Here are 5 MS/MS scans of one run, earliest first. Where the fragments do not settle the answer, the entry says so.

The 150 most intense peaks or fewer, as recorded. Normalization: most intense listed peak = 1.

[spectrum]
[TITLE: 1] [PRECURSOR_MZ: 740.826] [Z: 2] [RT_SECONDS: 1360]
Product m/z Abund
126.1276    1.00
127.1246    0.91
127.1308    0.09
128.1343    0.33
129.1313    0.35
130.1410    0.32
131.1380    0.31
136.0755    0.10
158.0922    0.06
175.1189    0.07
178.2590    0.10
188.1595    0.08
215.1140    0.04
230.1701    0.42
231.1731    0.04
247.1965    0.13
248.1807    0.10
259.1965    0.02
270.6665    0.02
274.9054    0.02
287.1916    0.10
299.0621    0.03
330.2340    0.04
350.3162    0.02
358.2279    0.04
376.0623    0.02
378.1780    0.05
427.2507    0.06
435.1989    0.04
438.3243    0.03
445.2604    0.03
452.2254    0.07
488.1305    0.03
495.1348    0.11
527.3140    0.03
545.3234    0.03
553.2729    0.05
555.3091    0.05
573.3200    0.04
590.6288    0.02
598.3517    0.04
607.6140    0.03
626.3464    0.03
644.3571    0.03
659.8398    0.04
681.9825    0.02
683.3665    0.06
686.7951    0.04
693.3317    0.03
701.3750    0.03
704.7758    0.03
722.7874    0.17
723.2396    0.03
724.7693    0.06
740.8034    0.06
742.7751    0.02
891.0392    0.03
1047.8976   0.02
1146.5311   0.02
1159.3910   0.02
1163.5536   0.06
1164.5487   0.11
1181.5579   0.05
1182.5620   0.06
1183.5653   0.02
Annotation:
126.1276  reporter ion
127.1246  reporter ion
127.1308  reporter ion
128.1343  reporter ion
129.1313  reporter ion
130.1410  reporter ion
131.1380  reporter ion
136.0755  imm(Y)
158.0922  y1-NH3
175.1189  y1
215.1140  y2-NH3
230.1701  cleaved tag
231.1731  cleaved tag+i
259.1965  a1
287.1916  b1
330.2340  a2
358.2279  b2
378.1780  y3-NH3
427.2507  b3-H2O
435.1989  y4-NH3
445.2604  b3
452.2254  y4
545.3234  a4
555.3091  b4-H2O
573.3200  b4
626.3464  b5-H2O
644.3571  b5
683.3665  b6-H2O
701.3750  b6
Ranking:
* [+229.1629]-GASQAGM[+15.9949]T[+79.9663]GYGR (confidence 70%)
* [+229.1629]-GAS[+79.9663]QAGM[+15.9949]TGYGR (confidence 30%)

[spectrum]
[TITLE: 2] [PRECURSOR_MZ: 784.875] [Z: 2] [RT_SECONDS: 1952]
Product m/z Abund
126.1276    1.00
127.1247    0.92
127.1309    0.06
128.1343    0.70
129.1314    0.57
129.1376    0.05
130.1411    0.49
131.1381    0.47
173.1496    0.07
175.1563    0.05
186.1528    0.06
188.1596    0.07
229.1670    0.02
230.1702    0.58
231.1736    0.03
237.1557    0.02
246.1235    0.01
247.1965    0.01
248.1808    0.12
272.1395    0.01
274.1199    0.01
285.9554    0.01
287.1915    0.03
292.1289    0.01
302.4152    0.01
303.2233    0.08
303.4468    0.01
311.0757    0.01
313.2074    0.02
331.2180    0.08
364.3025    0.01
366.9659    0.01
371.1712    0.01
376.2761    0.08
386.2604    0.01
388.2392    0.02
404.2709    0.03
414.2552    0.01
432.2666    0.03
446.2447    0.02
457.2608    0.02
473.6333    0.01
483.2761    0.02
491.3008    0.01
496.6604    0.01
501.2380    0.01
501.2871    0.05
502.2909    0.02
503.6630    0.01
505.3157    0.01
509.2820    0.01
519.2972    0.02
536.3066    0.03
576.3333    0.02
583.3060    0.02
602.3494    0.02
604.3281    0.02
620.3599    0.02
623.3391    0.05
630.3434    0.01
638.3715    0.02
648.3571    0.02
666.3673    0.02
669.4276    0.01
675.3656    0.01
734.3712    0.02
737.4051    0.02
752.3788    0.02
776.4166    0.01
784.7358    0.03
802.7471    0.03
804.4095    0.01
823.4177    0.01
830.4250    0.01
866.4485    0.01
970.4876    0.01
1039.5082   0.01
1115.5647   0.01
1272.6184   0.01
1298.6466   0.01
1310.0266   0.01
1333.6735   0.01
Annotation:
126.1276  reporter ion
127.1247  reporter ion
127.1309  reporter ion
128.1343  reporter ion
129.1314  reporter ion
129.1376  reporter ion
130.1411  reporter ion
131.1381  reporter ion
230.1702  cleaved tag
231.1736  cleaved tag+i
303.2233  a1
331.2180  b1
376.2761  y1
404.2709  a2
414.2552  b2-H2O
432.2666  b2
501.2871  b3-H3PO4
502.2909  b3-H3PO4+i
536.3066  y2
623.3391  y3
648.3571  b4-H3PO4
734.3712  y4-H2O
752.3788  y4
823.4177  y5
970.4876  y6
1039.5082  y7-H3PO4
Ranking:
* [+229.1629]-TTS[+79.9663]FAESC[+57.0215]K[+229.1629] (confidence 90%)
* [+229.1629]-TTSFAES[+79.9663]C[+57.0215]K[+229.1629] (confidence 10%)
Order taken from the database: none

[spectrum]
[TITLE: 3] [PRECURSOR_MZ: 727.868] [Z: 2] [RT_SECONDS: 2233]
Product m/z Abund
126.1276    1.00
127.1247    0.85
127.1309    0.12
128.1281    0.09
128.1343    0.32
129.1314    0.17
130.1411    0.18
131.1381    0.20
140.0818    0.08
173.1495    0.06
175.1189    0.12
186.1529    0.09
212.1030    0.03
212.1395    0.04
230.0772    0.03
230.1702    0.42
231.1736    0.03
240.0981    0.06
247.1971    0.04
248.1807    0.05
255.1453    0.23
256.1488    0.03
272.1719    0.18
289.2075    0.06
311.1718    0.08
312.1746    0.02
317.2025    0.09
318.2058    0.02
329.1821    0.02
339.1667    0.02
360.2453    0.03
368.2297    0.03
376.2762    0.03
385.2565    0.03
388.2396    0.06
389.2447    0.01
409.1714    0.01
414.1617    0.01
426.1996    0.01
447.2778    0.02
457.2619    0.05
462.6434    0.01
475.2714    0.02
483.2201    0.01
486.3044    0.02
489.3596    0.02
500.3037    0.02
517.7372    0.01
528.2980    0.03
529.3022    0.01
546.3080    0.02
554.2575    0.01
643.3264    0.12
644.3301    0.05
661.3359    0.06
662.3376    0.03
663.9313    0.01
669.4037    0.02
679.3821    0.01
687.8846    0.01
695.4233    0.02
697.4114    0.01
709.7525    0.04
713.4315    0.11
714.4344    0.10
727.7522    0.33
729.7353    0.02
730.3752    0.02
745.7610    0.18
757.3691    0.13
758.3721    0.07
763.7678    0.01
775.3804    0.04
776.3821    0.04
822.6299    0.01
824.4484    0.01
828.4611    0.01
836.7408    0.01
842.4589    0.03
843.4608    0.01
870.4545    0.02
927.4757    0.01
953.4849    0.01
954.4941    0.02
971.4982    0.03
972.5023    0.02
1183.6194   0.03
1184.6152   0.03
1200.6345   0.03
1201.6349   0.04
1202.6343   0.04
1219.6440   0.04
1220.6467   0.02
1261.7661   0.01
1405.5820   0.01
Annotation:
126.1276  reporter ion
127.1247  reporter ion
127.1309  reporter ion
128.1281  reporter ion
128.1343  reporter ion
129.1314  reporter ion
130.1411  reporter ion
131.1381  reporter ion
175.1189  y1
230.0772  DN internal
230.1702  cleaved tag
231.1736  cleaved tag+i
255.1453  y2-NH3
256.1488  y2-NH3+i
272.1719  y2
289.2075  a1
311.1718  NLT-H2O internal
312.1746  NLT-H2O internal+i
317.2025  b1
318.2058  b1+i
329.1821  NLT internal
360.2453  a2
368.2297  y3-NH3
385.2565  y3
388.2396  b2
389.2447  b2+i
457.2619  b3-H3PO4
486.3044  y4
528.2980  b4-H3PO4
529.3022  b4-H3PO4+i
643.3264  b5-H3PO4
644.3301  b5-H3PO4+i
695.4233  y6-H2O
713.4315  y6
714.4344  y6+i
757.3691  b6-H3PO4
758.3721  b6-H3PO4+i
828.4611  y7
870.4545  b7-H3PO4
971.4982  b8-H3PO4
972.5023  b8-H3PO4+i
Ranking:
* [+229.1629]-SAS[+79.9663]ADNLTLPR via the M+1 peak (confidence 95%)
Order taken from the database: S3-A4, N6-L7

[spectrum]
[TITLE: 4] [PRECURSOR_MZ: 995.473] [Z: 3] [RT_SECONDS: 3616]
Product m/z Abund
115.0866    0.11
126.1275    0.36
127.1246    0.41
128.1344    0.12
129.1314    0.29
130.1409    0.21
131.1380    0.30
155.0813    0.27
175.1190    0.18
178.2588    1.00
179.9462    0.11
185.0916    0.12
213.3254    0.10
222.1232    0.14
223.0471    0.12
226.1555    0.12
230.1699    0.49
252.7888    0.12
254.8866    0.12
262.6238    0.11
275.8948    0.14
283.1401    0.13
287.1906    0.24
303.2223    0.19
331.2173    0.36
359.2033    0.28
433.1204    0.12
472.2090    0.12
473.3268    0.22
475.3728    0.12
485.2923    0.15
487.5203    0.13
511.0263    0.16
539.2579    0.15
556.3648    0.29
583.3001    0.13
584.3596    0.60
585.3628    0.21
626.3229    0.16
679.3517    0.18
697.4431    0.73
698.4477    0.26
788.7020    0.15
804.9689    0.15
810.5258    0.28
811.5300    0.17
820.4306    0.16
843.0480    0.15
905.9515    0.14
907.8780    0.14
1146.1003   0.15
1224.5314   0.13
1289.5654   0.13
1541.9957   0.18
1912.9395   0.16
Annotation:
126.1275  reporter ion
127.1246  reporter ion
128.1344  reporter ion
129.1314  reporter ion
130.1409  reporter ion
131.1380  reporter ion
175.1190  y1
230.1699  cleaved tag
283.1401  PGAG internal
303.2223  a1
331.2173  b1
359.2033  y3
485.2923  b3
556.3648  a4
584.3596  b4
585.3628  b4+i
626.3229  y6-H3PO4
697.4431  b5
698.4477  b5+i
810.5258  b6
811.5300  b6+i
820.4306  y8-H3PO4
Ranking:
* [+229.1629]-TPGVLLPGAGGAAGFGM[+15.9949]TS[+79.9663]PPPPTS[+79.9663]PSR via the M+2 peak (confidence 60%)
* [+229.1629]-TPGVLLPGAGGAAGFGM[+15.9949]T[+79.9663]SPPPPTS[+79.9663]PSR via the M+2 peak (confidence 15%)
* [+229.1629]-TPGVLLPGAGGAAGFGM[+15.9949]TS[+79.9663]PPPPT[+79.9663]SPSR via the M+2 peak (confidence 10%)
* none of these (confidence 15%)

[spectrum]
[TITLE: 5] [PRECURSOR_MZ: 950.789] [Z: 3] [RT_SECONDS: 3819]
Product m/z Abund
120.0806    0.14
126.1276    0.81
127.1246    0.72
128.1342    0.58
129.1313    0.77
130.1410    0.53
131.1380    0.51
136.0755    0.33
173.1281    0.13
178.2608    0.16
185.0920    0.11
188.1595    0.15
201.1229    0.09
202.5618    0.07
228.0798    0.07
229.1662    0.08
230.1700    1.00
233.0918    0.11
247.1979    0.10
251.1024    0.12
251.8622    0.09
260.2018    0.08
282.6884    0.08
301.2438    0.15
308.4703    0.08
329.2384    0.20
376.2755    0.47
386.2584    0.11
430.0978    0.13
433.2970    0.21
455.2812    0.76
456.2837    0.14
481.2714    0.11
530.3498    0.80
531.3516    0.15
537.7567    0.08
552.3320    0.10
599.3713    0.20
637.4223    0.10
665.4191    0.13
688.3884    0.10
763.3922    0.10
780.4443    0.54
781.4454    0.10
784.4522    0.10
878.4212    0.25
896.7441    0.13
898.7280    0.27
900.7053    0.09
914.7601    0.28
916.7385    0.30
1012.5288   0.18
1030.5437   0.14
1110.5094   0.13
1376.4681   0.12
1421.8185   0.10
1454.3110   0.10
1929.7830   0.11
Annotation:
126.1276  reporter ion
127.1246  reporter ion
128.1342  reporter ion
129.1313  reporter ion
130.1410  reporter ion
131.1380  reporter ion
136.0755  imm(Y)
173.1281  SL-CO internal
185.0920  PS internal
201.1229  SL internal
230.1700  cleaved tag
233.0918  YS-H2O internal
251.1024  YS internal
301.2438  a1
329.2384  b1
376.2755  y1
386.2584  b2
433.2970  y2
455.2812  b3-H3PO4
456.2837  b3-H3PO4+i
530.3498  y3
531.3516  y3+i
552.3320  b4-H3PO4
599.3713  y4-H3PO4
665.4191  b5-H3PO4
763.3922  b5
780.4443  b6-H3PO4
781.4454  b6-H3PO4+i
784.4522  y6-H3PO4
878.4212  b6
1030.5437  b8-H3PO4
1110.5094  b8-H2O
Ranking:
* [+229.1629]-VGS[+79.9663]PLDYSLVDLPSTNGQS[+79.9663]PGK[+229.1629] via the M+1 peak (confidence 90%)
Order taken from the database: S3-L5, Y7-S19

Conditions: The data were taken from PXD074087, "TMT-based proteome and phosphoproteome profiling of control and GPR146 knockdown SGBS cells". Species: Homo sapiens. Sample conditions: strain: SGBS; material: preadipocyte cells; extract: TiO2-enriched phosphopeptides; multiplexed conditions: control and GPR146 knockdown, 3 replicates each. enzyme=trypsin. Instrument: Orbitrap Fusion Lumos, HCD.